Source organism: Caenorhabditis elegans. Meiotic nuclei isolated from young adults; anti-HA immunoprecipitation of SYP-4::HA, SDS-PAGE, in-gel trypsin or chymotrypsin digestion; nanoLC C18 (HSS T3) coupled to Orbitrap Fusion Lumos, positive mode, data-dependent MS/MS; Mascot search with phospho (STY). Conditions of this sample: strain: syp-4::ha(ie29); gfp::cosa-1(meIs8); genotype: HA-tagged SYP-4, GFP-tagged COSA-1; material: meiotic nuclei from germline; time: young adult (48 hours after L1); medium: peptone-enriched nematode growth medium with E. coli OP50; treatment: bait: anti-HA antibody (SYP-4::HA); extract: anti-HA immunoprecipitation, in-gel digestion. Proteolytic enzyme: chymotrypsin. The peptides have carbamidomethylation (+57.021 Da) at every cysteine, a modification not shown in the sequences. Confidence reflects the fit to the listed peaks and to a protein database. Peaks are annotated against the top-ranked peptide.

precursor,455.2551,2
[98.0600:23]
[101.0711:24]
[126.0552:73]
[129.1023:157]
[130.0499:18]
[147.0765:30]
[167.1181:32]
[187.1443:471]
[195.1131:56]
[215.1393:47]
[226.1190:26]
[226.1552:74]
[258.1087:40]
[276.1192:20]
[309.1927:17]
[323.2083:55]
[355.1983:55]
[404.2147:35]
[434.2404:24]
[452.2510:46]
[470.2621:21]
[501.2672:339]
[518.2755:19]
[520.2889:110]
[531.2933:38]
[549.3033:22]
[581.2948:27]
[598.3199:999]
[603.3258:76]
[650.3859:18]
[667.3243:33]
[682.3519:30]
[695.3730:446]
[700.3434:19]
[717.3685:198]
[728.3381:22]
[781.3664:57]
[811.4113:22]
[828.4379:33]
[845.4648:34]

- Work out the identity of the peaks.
  101.0711: imm(Q)
130.0499: y1-NH3
147.0765: y1
167.1181: internal PP-CO
187.1443: a2
195.1131: internal PP
215.1393: b2
226.1552: internal PK
258.1087: y2-H2O
276.1192: y2
323.2083: internal PPK
355.1983: internal PKE
404.2147: y3
452.2510: internal PPKE
501.2672: y4
549.3033: internal PPPKE
581.2948: y5-NH3
598.3199: y5
695.3730: y6

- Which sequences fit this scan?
  TIPPPKEQ
Assignment confidence: secure, 99%
Competing matches: none found

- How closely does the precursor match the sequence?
  The calculated m/z equals 455.2556; accordingly, the error equals -1.2 ppm.

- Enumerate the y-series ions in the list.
  y1, y2, y3, y4, y5 and y6.

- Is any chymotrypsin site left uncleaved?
  Missed sites: 0.